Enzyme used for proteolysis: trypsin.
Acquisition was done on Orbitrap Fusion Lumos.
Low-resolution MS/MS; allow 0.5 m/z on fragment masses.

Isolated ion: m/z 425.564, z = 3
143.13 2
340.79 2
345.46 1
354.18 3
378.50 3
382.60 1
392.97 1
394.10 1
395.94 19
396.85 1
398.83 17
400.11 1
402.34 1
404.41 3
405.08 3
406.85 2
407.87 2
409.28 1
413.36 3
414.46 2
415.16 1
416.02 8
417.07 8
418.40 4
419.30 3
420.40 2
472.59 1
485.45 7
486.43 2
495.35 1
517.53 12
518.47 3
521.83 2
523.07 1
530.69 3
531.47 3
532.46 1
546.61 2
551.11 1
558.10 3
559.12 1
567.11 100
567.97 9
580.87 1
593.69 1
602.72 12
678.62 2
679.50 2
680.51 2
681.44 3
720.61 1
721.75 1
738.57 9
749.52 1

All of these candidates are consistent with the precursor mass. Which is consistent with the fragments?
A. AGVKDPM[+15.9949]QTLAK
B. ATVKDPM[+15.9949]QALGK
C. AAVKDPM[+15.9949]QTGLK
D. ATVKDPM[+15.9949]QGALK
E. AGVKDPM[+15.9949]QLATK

Final answer: C, AAVKDPM[+15.9949]QTGLK.

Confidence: firm
Ions assigned:
395.94	y7++
418.40	y4
485.45	b5
486.43	b5 13C
517.53	y9++
567.11	y10++
602.72	y11++